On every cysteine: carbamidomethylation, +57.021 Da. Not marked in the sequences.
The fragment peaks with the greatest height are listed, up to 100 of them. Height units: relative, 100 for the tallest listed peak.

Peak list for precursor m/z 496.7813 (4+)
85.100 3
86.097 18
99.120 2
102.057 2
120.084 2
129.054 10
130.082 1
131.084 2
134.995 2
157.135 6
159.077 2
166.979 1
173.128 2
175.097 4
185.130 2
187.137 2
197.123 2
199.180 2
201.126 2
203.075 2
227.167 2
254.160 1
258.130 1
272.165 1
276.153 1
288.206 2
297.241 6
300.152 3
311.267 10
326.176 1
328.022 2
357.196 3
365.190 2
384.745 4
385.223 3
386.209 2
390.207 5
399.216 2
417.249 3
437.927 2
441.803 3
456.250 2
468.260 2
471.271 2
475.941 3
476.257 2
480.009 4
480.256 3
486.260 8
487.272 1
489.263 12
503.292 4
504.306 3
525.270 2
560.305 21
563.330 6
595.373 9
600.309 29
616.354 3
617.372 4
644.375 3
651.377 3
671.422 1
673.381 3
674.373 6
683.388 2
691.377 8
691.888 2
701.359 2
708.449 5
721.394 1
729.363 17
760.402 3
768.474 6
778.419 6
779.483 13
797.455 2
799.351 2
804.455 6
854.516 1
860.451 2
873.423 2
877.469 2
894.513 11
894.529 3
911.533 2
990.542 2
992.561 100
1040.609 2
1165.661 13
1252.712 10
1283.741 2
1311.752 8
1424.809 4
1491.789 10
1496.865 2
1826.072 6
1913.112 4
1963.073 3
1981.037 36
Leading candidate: ASIEIDRKVLADLAVNEK
Match confidence: 90%
Modified residues: none
Calculated mass: 1983.1001 Da
Error: -2.0 ppm
Bond coverage: 7 of 17
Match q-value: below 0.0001
Source protein: Large ribosomal subunit protein bL20 (rplT, Q3KEX9)
Organism: Pseudomonas fluorescens
Ions assigned:
immonium L/I: 86.097
b(2): 159.077
b(3): 272.165
y(2): 276.153
y(4): 489.263
y(5): 560.305
b(10)++: 563.330
y(6): 673.381
precursor++: 992.561
b(12): 1311.752
b(13): 1424.809
y(16): 1826.072

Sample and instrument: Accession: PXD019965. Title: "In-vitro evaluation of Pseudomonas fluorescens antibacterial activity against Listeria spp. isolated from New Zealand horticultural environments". Sample source (organism): Pseudomonas fluorescens. The sample: material: cells; medium: BHI broth; time: 24 h growth; extract: whole-cell lysate, tryptic digest. The enzyme used for digestion was trypsin. MS/MS acquired on TripleTOF 6600.